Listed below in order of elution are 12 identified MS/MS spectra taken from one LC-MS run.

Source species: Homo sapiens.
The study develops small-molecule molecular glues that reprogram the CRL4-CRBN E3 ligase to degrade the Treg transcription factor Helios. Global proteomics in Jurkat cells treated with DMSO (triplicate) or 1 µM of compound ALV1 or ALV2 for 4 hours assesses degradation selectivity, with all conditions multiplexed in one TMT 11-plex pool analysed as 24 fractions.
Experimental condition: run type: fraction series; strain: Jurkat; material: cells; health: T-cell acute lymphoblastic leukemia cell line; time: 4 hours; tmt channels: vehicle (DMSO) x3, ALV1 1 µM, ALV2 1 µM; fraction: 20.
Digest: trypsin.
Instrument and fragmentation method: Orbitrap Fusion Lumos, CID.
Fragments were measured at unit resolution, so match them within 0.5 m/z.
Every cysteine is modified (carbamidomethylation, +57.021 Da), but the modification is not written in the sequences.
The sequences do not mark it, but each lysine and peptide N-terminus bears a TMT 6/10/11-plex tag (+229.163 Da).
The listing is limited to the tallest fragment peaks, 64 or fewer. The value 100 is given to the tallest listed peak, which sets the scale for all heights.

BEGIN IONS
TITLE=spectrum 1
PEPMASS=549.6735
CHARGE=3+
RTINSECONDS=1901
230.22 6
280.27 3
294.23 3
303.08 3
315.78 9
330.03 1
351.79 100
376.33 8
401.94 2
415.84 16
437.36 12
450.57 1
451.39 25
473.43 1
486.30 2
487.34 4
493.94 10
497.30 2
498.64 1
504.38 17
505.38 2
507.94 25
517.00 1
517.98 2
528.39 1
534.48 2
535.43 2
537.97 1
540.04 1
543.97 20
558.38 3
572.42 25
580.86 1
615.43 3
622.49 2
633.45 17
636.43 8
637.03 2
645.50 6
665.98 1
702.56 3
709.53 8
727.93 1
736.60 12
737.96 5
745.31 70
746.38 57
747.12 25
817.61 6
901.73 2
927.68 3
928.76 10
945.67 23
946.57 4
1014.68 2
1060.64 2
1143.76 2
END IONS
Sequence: KDQALEQK
How sure: high, 99%
Molecular formula: C64[13C]12H130N15[15N]3O21
What each peak is:
m/z 376.33: y1
m/z 504.38: y2
m/z 633.45: y3
m/z 817.61: y5
m/z 945.67: y6
m/z 1060.64: y7
m/z 294.23: b1 2+
m/z 702.56: b2
m/z 351.79: b2 2+
m/z 415.84: b3 2+
m/z 451.39: b4 2+
m/z 1014.68: b5
m/z 507.94: b5 2+
m/z 1143.76: b6
m/z 572.42: b6 2+
m/z 636.43: b7 2+
m/z 487.34: y2-NH3
m/z 615.43: y3-H2O
m/z 927.68: y6-H2O
m/z 543.97: precursor-H2O 3+
m/z 505.38: y2 isotope
m/z 946.57: y6 isotope

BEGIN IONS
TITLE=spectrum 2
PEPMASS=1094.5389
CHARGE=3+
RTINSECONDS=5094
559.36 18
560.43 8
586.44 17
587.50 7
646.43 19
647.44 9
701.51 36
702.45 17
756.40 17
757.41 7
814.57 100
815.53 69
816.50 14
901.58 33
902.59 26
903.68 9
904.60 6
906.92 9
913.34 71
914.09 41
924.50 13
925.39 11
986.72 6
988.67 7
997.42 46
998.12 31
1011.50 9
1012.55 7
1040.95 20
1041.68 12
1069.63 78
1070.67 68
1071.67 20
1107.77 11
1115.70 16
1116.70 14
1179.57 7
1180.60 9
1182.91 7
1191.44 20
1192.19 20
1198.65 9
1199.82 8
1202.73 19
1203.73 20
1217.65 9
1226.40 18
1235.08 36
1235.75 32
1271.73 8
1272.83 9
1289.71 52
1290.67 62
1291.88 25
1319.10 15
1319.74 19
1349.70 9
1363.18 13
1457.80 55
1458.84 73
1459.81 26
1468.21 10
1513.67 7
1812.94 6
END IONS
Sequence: ASVVDPSTESSPAPQEGSEQPASPASPLSSR
How sure: fairly high, 90%
Molecular formula: C134[13C]4H222N37[15N]O54
What each peak is:
m/z 559.36: y5
m/z 646.43: y6
m/z 814.57: y8
m/z 901.58: y9
m/z 1069.63: y11
m/z 913.34: y18 2+
m/z 997.42: y20 2+
m/z 1040.95: y21 2+
m/z 586.44: b4
m/z 701.51: b5
m/z 986.72: b8
m/z 1115.70: b9
m/z 1202.73: b10
m/z 1289.71: b11
m/z 1457.80: b13
m/z 906.92: b16 2+
m/z 1191.44: b22 2+
m/z 1235.08: b23 2+
m/z 1319.10: b25 2+
m/z 1179.57: y12-H2O
m/z 1180.60: y12-NH3
m/z 1271.73: b11-H2O
m/z 560.43: y5 isotope
m/z 587.50: b4 isotope
m/z 647.44: y6 isotope
m/z 702.45: b5 isotope
m/z 1116.70: b9 isotope

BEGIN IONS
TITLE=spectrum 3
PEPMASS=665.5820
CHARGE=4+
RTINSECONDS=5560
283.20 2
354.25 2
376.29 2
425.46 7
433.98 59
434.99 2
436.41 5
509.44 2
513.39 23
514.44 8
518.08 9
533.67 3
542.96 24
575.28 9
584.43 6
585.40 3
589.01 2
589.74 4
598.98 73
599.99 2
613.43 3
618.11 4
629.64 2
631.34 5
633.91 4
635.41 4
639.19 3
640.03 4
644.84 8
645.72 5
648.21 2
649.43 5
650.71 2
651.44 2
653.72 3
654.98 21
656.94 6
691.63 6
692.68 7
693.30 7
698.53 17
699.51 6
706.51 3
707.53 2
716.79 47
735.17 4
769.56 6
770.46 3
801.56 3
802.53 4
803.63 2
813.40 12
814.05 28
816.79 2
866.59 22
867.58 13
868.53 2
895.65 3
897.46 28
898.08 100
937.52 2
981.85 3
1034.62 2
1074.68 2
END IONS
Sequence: TQHCDPEHFPFPAPANAPLQR
How sure: high, 99%
Molecular formula: C116[13C]4H176N33[15N]O33S
What each peak is:
m/z 513.39: y4
m/z 584.43: y5
m/z 698.53: y6
m/z 769.56: y7
m/z 866.59: y8
m/z 433.98: y8 2+
m/z 1034.62: y10
m/z 518.08: y10 2+
m/z 640.03: y12 2+
m/z 813.40: b11 2+
m/z 542.96: b11 3+
m/z 575.28: b12 3+
m/z 897.46: b13 2+
m/z 598.98: b13 3+
m/z 654.98: b15 3+
m/z 716.79: b17 3+
m/z 514.44: y4 isotope
m/z 585.40: y5 isotope
m/z 699.51: y6 isotope
m/z 770.46: y7 isotope
m/z 867.58: y8 isotope

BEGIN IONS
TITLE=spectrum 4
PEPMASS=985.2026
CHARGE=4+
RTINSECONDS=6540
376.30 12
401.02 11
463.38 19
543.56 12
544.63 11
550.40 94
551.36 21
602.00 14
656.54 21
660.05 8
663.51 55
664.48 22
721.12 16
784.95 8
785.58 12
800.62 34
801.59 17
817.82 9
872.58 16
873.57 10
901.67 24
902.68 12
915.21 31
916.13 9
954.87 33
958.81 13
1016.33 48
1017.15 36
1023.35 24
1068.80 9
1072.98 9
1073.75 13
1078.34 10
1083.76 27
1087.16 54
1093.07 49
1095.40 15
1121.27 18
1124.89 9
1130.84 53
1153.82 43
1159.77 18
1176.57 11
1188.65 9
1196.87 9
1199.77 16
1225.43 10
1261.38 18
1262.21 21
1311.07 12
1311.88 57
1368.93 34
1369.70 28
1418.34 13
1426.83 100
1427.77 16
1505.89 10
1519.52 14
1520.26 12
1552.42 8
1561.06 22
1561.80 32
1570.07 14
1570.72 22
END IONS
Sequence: IALESEGRPEEQMESDNCSGGDDDWTHLSSK
How sure: high, 99%
Molecular formula: C156[13C]8H255N43[15N]2O63S2
What each peak is:
m/z 376.30: y1
m/z 463.38: y2
m/z 550.40: y3
m/z 663.51: y4
m/z 800.62: y5
m/z 401.02: y5 2+
m/z 901.67: y6
m/z 602.00: y8 2+
m/z 954.87: y15 2+
m/z 656.54: b4
m/z 872.58: b6
m/z 543.56: b8 2+
m/z 1311.88: b10
m/z 721.12: b11 2+
m/z 915.21: b14 2+
m/z 958.81: b15 2+
m/z 1016.33: b16 2+
m/z 1072.98: b17 2+
m/z 1196.87: b19 2+
m/z 1225.43: b20 2+
m/z 1311.07: b22 2+
m/z 1368.93: b23 2+
m/z 1519.52: b25 2+
m/z 1570.07: b26 2+
m/z 1176.57: y19-H2O 2+
m/z 784.95: b12 2+ or y19-H2O 3+
m/z 551.36: y3 isotope
m/z 664.48: y4 isotope
m/z 801.59: y5 isotope
m/z 873.57: b6 isotope
m/z 902.68: y6 isotope

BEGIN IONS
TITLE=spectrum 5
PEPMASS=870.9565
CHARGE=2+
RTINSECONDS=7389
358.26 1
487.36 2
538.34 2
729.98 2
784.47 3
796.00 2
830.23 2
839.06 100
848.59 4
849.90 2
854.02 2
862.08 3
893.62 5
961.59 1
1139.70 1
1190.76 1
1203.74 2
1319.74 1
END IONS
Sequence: QEM[+15.9949]VDIIETVYR
How sure: fairly high, 90%
Molecular formula: C73[13C]4H126N17[15N]O25S
What each peak is:
m/z 538.34: y4
m/z 893.62: y7
m/z 487.36: b2
m/z 848.59: b5
m/z 961.59: b6
m/z 1203.74: b8
m/z 862.08: precursor-H2O 2+

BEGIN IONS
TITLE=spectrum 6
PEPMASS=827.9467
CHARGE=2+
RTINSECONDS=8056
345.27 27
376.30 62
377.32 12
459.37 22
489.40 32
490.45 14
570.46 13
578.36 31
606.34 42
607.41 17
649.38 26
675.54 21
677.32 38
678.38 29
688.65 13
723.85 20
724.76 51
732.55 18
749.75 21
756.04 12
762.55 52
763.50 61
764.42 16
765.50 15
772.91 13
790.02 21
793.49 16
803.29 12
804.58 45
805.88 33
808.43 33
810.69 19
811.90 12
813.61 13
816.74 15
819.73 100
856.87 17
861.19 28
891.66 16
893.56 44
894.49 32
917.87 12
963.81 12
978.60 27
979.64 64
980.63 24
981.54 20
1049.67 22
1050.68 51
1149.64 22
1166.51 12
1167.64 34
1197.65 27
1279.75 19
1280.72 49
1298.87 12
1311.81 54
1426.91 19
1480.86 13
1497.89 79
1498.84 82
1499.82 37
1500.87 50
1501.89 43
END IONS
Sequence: DNFASESWLK
How sure: high, 99%
Molecular formula: C70[13C]8H117N15[15N]2O22
What each peak is:
m/z 376.30: y1
m/z 489.40: y2
m/z 675.54: y3
m/z 762.55: y4
m/z 891.66: y5
m/z 978.60: y6
m/z 1049.67: y7
m/z 345.27: b1
m/z 459.37: b2
m/z 606.34: b3
m/z 677.32: b4
m/z 764.42: b5
m/z 893.56: b6
m/z 1166.51: b8
m/z 1279.75: b9
m/z 1149.64: b8-NH3
m/z 578.36: a3
m/z 649.38: a4
m/z 377.32: y1 isotope
m/z 607.41: b3 isotope
m/z 894.49: b6 isotope

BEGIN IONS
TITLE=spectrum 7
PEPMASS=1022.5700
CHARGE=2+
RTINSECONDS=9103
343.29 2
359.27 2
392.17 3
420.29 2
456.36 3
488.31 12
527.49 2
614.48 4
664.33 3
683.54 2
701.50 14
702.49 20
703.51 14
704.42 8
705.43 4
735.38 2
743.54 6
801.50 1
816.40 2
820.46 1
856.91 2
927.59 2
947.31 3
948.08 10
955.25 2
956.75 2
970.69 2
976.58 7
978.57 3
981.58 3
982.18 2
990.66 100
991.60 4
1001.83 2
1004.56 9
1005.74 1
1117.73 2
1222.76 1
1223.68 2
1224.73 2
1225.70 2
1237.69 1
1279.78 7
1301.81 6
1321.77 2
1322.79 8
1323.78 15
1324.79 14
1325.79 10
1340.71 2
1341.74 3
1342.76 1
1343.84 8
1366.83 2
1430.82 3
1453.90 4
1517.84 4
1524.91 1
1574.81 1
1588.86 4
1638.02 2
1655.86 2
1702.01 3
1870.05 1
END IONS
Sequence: IIASSPEM[+15.9949]NLPTVSALR
How sure: high, 99%
Molecular formula: C86[13C]4H155N22[15N]O28S
What each peak is:
m/z 359.27: y3
m/z 743.54: y7
m/z 970.69: y9
m/z 1343.84: y12
m/z 1430.82: y13
m/z 1517.84: y14
m/z 1588.86: y15
m/z 1702.01: y16
m/z 343.29: b1
m/z 456.36: b2
m/z 527.49: b3
m/z 614.48: b4
m/z 701.50: b5
m/z 927.59: b7
m/z 1301.81: b10
m/z 1870.05: b16
m/z 683.54: b5-H2O

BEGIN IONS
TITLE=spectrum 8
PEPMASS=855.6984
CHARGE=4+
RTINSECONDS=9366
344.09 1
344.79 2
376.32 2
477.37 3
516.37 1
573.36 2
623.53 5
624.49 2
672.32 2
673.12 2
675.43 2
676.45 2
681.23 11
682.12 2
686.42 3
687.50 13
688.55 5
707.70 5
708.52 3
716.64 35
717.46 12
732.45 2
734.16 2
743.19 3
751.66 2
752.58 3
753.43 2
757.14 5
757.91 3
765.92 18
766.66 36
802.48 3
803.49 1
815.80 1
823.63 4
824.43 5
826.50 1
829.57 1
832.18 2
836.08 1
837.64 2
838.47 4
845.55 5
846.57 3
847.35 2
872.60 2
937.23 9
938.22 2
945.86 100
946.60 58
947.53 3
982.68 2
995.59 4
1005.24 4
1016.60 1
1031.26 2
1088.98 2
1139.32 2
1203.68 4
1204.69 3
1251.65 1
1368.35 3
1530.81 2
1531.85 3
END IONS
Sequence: M[+15.9949]GQLGLGNQTDAVPSPAQIM[+15.9949]YNGQPITK
How sure: fairly high, 90%
Molecular formula: C142[13C]8H245N37[15N]2O47S2
What each peak is:
m/z 477.37: y2
m/z 687.50: y4
m/z 945.86: y15 2+
m/z 675.43: b4
m/z 845.55: b6
m/z 681.23: b11 2+
m/z 716.64: b12 2+
m/z 1530.81: b13
m/z 765.92: b13 2+
m/z 573.36: y3-NH3
m/z 688.55: y4 isotope
m/z 846.57: b6 isotope

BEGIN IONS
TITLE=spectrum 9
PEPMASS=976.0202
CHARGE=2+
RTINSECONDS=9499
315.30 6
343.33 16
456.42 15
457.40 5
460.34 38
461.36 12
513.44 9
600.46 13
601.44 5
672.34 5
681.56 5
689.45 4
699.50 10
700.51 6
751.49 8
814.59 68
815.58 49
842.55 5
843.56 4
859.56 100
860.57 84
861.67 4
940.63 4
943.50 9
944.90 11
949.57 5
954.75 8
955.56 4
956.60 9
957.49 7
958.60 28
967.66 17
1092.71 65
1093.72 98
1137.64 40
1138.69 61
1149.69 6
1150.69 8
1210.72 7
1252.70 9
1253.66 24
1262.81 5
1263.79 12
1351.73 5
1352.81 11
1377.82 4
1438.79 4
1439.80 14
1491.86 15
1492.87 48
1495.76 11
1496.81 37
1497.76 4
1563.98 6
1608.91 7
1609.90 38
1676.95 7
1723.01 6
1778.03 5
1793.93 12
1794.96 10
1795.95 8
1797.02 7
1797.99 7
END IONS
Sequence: LLGSVDYDGINDAITR
How sure: high, 99%
Molecular formula: C82[13C]4H140N21[15N]O29
What each peak is:
m/z 460.34: y4
m/z 689.45: y6
m/z 859.56: y8
m/z 1137.64: y10
m/z 1252.70: y11
m/z 1351.73: y12
m/z 1438.79: y13
m/z 1495.76: y14
m/z 1608.91: y15
m/z 343.33: b1
m/z 456.42: b2
m/z 513.44: b3
m/z 600.46: b4
m/z 699.50: b5
m/z 814.59: b6
m/z 1092.71: b8
m/z 1149.69: b9
m/z 1262.81: b10
m/z 1491.86: b12
m/z 672.34: y6-NH3
m/z 842.55: y8-NH3
m/z 956.60: y9-H2O
m/z 681.56: b5-H2O
m/z 315.30: a1
m/z 949.57: a7
m/z 457.40: b2 isotope
m/z 461.36: y4 isotope
m/z 601.44: b4 isotope

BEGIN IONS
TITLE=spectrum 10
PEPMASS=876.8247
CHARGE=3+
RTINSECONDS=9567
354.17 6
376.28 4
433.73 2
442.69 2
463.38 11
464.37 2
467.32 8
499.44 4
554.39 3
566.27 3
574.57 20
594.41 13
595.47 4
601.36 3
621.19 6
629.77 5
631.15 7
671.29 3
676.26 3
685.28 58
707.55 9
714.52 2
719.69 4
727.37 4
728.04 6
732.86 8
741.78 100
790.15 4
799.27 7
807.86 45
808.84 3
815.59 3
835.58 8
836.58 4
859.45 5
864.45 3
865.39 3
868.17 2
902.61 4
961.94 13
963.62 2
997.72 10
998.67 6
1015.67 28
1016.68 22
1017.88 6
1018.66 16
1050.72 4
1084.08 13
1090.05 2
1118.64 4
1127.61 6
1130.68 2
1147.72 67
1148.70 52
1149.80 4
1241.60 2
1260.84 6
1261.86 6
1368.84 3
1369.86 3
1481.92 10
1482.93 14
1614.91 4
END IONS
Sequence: FSHLTSLPQQLPSQQLMSK
How sure: high, 99%
Molecular formula: C112[13C]8H196N28[15N]2O33S
What each peak is:
m/z 376.28: y1
m/z 463.38: y2
m/z 594.41: y3
m/z 707.55: y4
m/z 835.58: y5
m/z 963.62: y6
m/z 1050.72: y7
m/z 1147.72: y8
m/z 574.57: y8 2+
m/z 1260.84: y9
m/z 631.15: y9 2+
m/z 807.86: y12 2+
m/z 601.36: b3
m/z 714.52: b4
m/z 815.59: b5
m/z 902.61: b6
m/z 1015.67: b7
m/z 1368.84: b10
m/z 685.28: b10 2+
m/z 1481.92: b11
m/z 741.78: b11 2+
m/z 790.15: b12 2+
m/z 961.94: b15 2+
m/z 1130.68: y8-NH3
m/z 997.72: b7-H2O
m/z 595.47: y3 isotope
m/z 836.58: y5 isotope
m/z 998.67: b7-H2O isotope
m/z 1016.68: b7 isotope
m/z 1148.70: y8 isotope

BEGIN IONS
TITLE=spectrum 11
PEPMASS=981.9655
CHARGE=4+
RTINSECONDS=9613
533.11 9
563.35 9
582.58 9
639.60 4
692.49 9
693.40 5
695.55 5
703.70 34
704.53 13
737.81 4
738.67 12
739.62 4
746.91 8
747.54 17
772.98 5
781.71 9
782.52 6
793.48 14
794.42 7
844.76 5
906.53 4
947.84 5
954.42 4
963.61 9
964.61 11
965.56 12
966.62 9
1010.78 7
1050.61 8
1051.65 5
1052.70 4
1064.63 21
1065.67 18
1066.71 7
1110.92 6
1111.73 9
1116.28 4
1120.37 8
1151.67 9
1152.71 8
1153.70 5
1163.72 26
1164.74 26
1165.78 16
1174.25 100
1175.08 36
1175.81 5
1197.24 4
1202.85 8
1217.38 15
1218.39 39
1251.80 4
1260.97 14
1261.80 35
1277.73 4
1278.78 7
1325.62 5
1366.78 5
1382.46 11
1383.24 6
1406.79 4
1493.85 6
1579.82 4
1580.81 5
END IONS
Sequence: QLSYDEVVNQSSPSNCTVYCGGVTSGLTEQLM[+15.9949]R
How sure: fairly high, 90%
Molecular formula: C160[13C]4H263N44[15N]O60S3
What each peak is:
m/z 563.35: y4
m/z 692.49: y5
m/z 793.48: y6
m/z 906.53: y7
m/z 963.61: y8
m/z 1050.61: y9
m/z 1151.67: y10
m/z 1217.38: y22 2+
m/z 1260.97: y23 2+
m/z 965.56: b6
m/z 1064.63: b7
m/z 1163.72: b8
m/z 582.58: b8 2+
m/z 1277.73: b9
m/z 703.70: b10 2+
m/z 1579.82: b12
m/z 1164.74: y21-H2O 2+
m/z 693.40: y5 isotope
m/z 794.42: y6 isotope
m/z 966.62: b6 isotope
m/z 1051.65: y9 isotope
m/z 1065.67: b7 isotope
m/z 1152.71: y10 isotope
m/z 1580.81: b12 isotope

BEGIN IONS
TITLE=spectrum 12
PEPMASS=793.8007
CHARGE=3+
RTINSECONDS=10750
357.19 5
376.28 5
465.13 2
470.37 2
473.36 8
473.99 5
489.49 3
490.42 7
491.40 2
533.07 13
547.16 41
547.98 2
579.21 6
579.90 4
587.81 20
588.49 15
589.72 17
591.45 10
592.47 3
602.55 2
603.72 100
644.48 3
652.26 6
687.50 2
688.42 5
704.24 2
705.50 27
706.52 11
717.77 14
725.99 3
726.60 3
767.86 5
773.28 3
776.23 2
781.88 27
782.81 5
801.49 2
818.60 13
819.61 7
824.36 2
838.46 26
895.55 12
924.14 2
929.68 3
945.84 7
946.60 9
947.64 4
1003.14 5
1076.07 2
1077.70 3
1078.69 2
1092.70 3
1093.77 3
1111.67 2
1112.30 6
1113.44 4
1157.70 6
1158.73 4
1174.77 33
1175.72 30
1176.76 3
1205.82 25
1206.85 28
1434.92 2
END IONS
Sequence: KPFNFLPMQINTNK
How sure: high, 99%
Molecular formula: C102[13C]12H182N23[15N]3O26S
What each peak is:
m/z 376.28: y1
m/z 490.42: y2
m/z 591.45: y3
m/z 705.50: y4
m/z 818.60: y5
m/z 946.60: y6
m/z 1077.70: y7
m/z 1174.77: y8
m/z 587.81: y8 2+
m/z 644.48: y9 2+
m/z 1434.92: y10
m/z 1092.70: b5
m/z 547.16: b5 2+
m/z 1205.82: b6
m/z 603.72: b6 2+
m/z 781.88: b9 2+
m/z 838.46: b10 2+
m/z 688.42: y4-NH3
m/z 929.68: y6-NH3
m/z 1157.70: y8-NH3
m/z 717.77: b8 2+ or y10 2+
m/z 491.40: y2 isotope
m/z 592.47: y3 isotope
m/z 706.52: y4 isotope
m/z 819.61: y5 isotope
m/z 947.64: y6 isotope
m/z 1078.69: y7 isotope
m/z 1158.73: y8-NH3 isotope
m/z 1175.72: y8 isotope